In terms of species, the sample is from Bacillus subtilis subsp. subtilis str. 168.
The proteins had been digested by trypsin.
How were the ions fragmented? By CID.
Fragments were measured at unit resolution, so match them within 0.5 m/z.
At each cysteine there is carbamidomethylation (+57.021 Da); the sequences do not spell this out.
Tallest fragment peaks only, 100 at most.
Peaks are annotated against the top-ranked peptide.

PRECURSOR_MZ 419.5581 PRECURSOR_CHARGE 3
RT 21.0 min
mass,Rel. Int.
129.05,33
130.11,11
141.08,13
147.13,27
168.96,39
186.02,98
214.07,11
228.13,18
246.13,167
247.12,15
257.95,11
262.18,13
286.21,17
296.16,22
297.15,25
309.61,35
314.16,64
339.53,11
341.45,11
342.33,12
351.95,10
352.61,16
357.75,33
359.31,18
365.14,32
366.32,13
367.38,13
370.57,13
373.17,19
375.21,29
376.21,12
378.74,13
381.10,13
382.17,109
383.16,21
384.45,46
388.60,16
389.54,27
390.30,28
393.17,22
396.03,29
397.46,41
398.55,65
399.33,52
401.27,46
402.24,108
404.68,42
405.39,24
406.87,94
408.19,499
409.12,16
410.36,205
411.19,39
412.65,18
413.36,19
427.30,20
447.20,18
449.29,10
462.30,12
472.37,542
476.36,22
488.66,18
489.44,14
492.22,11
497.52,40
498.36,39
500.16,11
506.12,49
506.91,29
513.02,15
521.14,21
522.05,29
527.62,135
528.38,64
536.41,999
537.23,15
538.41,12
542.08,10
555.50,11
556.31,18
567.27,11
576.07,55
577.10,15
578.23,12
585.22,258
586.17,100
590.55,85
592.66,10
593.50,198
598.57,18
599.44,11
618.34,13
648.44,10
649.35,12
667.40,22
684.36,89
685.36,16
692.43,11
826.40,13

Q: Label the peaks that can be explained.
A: 129.05 y1-H2O, 147.13 y1, 186.02 b2, 246.13 y2, 296.16 b3-H2O, 297.15 b3-NH3, 314.16 b3, 375.21 y3, 406.87 y7-H2O++, 472.37 y8++, 527.62 y9-H2O++ or y9-NH3++, 536.41 y9++, 593.50 y10++

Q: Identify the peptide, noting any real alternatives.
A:
#1 ANQLPDRSEVK, secure

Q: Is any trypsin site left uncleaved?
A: 1 altogether: after R7.